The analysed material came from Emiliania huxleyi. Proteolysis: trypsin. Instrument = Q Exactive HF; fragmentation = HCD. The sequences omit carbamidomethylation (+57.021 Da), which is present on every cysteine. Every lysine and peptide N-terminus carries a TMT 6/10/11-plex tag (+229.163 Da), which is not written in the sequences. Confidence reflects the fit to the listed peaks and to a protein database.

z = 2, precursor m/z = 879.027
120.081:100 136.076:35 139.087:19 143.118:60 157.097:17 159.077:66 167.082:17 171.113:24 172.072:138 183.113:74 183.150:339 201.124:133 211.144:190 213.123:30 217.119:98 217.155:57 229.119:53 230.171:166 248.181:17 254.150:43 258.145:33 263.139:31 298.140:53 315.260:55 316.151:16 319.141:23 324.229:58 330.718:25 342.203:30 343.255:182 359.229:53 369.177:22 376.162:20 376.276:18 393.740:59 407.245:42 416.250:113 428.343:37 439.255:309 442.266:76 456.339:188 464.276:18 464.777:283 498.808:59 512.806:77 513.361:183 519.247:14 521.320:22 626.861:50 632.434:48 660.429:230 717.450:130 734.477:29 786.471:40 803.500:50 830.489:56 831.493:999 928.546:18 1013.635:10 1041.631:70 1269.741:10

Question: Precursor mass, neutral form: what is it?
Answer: The calculation (m/z − 1.00728) × 2 returns 1756.039 Da.

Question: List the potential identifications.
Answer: LIGFGNPLLDISAVV (near certain, 99%)

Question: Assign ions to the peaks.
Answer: imm F at 120.081, int(IG-CO) at 143.118, int(SA) at 159.077, int(IG) at 171.113, int(GN) at 172.072, int(IS-H2O) at 183.113, int(PL-CO) at 183.150, int(IS) at 201.124, int(PL) at 211.144, y2 at 217.155, int(LD) at 229.119, whole tag at 230.171, int(SAV) at 258.145, int(DIS-H2O) at 298.140, a1 at 315.260, int(DIS) at 316.151, int(FGN) at 319.141, int(PLL) at 324.229, int(LLD) at 342.203, b1 at 343.255, int(GFGN) at 376.162, a2 at 428.343, int(PLLD) at 439.255, b2 at 456.339, b3 at 513.361, a4 at 632.434, b4 at 660.429, b5 at 717.450, a6 at 803.500, b6 at 831.493, b7 at 928.546, a8 at 1013.635, b8 at 1041.631, b10 at 1269.741

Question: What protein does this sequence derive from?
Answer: Adenosine kinase (EMIHUDRAFT_434127, R1F2Z0), residues 6 to 20.

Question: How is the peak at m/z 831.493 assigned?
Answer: m/z 831.493 is assigned as b6, that is, the first 6 residues (LIGFGN), charge 1+.

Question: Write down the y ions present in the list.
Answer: y2.